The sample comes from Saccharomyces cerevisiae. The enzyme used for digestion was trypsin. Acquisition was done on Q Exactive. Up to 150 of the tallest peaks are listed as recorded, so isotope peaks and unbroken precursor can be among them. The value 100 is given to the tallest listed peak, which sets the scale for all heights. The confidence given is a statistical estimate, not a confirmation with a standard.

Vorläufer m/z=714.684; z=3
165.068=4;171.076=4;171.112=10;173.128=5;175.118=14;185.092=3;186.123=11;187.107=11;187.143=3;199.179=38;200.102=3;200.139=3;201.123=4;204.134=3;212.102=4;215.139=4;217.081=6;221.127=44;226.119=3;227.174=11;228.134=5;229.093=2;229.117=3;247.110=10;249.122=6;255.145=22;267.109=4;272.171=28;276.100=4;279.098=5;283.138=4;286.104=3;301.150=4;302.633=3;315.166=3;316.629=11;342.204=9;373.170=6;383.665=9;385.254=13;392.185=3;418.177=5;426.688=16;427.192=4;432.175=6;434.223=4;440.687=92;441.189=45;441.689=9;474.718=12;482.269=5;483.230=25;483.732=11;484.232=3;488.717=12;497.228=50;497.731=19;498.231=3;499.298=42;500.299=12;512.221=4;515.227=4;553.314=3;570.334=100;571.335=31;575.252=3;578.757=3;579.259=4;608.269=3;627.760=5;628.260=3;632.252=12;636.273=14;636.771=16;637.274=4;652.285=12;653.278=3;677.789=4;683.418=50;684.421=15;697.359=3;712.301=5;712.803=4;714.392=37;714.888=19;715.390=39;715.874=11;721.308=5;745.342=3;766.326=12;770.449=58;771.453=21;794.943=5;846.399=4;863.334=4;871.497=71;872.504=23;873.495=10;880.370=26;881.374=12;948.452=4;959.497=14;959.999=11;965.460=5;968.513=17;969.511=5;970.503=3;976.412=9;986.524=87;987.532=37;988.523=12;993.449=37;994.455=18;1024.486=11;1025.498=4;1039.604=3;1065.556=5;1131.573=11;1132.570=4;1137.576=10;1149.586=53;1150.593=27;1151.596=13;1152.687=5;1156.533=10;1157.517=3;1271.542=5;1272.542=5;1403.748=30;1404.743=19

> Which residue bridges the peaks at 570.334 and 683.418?
The gap amounts to 113.084; the matching residue is leucine or isoleucine (L/I) at residue mass 113.084.

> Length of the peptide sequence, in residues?
Length: 18 residues.

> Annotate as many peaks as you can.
{"570.33": "y5+", "440.69": "b7++", "986.52": "y9+", "871.50": "y8+", "770.45": "y7+", "1149.59": "y10+", "497.23": "b8++", "683.42": "y6+", "441.19": "b7++ 13C", "221.13": "a2+", "499.30": "y4+", "993.45": "b8+", "987.53": "y9+ 13C", "571.34": "y5+ 13C", "272.17": "y2+", "1150.59": "y10+ 13C", "880.37": "b7+", "872.50": "y8+ 13C", "255.15": "y2-NH3+", "771.45": "y7+ 13C", "497.73": "b8++ 13C", "994.46": "b8+ 13C", "968.51": "y9-H2O+", "636.77": "b10++ 13C", "684.42": "y6+ 13C", "175.12": "y1+", "636.27": "b10++", "385.25": "y3+", "1151.60": "y10+ 13C2", "488.72": "b8-NH3++", "881.37": "b7+ 13C", "500.30": "y4+ 13C", "766.33": "b6+", "652.29": "b5+", "1131.57": "y10-H2O+", "441.69": "b7++ 13C2", "976.41": "b8-NH3+", "383.67": "b6++", "217.08": "int(DT)", "249.12": "b2+", "432.18": "b7-NH3++", "228.13": "int(NL)", "279.10": "int(YD)", "1272.54": "b10+ 13C", "1271.54": "b10+", "965.46": "a8+", "627.76": "b10-NH3++", "482.27": "y4-NH3+", "969.51": "y9-H2O+ 13C", "173.13": "int(SL-CO)", "721.31": "b12-H2O++", "201.12": "int(SL)", "579.26": "b9++ 13C", "515.23": "b4+", "267.11": "int(HE)", "677.79": "b11-H2O++", "637.27": "b10++ 13C2", "863.33": "b7-NH3+", "1132.57": "y10-H2O+ 13C", "553.31": "y5-NH3+", "578.76": "b9++", "200.14": "int(NL-CO)", "498.23": "b8++ 13C2", "628.26": "b10-NH3++ 13C", "229.09": "int(NN)"}

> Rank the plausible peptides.
1) TFHEHNNLYDTSLANLPR: firm, 99%

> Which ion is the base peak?
The peak at m/z 570.334 is assigned to y5+, which represents the last 5 residues (ANLPR), charge 1+.

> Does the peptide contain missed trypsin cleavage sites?
No missed sites.

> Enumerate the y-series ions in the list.
y1, y2, y3, y4, y5, y6, y7, y8, y9 and y10.

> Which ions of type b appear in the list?
b2, b4, b5, b6, b7, b8, b9 and b10.